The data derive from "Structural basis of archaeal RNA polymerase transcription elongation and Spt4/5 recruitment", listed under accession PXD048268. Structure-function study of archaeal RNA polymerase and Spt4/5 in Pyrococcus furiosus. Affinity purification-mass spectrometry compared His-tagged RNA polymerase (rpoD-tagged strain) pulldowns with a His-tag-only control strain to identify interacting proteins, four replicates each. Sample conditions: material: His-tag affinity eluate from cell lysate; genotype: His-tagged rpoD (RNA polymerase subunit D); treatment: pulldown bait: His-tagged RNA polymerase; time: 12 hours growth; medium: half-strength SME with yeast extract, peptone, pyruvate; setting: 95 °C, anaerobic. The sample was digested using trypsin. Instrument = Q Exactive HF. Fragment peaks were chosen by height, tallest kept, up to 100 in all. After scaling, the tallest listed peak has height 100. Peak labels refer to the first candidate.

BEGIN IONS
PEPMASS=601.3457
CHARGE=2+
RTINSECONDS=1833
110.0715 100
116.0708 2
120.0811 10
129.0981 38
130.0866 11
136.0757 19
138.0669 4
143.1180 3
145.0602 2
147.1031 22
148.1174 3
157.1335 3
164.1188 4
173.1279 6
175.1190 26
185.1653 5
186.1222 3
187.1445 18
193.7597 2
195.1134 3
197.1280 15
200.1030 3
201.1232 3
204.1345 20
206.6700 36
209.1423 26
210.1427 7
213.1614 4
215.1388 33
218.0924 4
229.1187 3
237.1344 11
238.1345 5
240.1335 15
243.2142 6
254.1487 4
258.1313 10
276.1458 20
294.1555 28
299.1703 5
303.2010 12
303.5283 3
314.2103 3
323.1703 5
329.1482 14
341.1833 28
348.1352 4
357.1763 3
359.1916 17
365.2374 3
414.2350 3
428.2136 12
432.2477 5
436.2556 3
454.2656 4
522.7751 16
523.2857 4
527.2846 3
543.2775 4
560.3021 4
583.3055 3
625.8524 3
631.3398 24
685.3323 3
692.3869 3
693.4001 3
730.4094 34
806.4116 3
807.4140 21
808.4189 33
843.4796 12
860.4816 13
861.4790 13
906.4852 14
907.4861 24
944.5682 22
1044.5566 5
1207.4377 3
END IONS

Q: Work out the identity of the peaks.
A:
130.0866	y1-NH3
145.0602	b2
186.1222	y2-H2O
204.1345	y2
240.1335	b3-H2O
299.1703	VAQ internal
303.2010	y3
341.1833	b4-H2O
357.1763	QEV internal
359.1916	b4
414.2350	y4-H2O
428.2136	VAQE internal
432.2477	y4
454.2656	b5-H2O
543.2775	y5-NH3
560.3021	y5
631.3398	y6
730.4094	y7
843.4796	y8

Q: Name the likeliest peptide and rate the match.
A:
- GSITIVAQEVGK (confidence 0.99)